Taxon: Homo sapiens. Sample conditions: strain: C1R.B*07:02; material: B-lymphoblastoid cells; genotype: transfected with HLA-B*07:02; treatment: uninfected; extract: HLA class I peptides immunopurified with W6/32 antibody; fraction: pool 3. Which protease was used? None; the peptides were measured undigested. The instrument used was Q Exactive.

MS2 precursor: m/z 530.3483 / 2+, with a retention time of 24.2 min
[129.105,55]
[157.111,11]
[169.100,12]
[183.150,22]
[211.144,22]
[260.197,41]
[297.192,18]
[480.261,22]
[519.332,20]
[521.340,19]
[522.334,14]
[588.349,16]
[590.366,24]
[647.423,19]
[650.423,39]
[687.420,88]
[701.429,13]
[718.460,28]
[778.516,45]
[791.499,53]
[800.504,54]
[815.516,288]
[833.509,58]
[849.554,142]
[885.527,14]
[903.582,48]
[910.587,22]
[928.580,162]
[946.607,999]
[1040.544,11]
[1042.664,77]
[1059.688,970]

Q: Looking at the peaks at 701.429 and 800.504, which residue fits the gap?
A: Gap 99.075: valine (V), residue mass 99.068.

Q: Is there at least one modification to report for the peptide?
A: Negative.

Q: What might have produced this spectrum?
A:
1) IPAKKYVKL [99%]

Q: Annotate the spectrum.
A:
a2	183.15
b2	211.14
y2	260.20
internal PAK	297.19
internal KKYV	519.33
prec-H2O++	521.34
y4	522.33
internal PAKKY	588.35
y5	650.42
internal PAKKYV	687.42
b6	701.43
y6	778.52
b7	800.50
y7	849.55
b8-H2O	910.59
y8	946.61
prec	1059.69

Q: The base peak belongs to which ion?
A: At m/z 946.607 the ion is y8, which denotes the last 8 residues (PAKKYVKL), charge 1+.

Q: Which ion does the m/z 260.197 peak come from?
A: m/z: 260.197 | Ion: y2 | Description: the last 2 residues (KL), charge 1+

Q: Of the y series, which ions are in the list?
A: y2, y4, y5, y6, y7 and y8.

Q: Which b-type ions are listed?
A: b2, b6 and b7.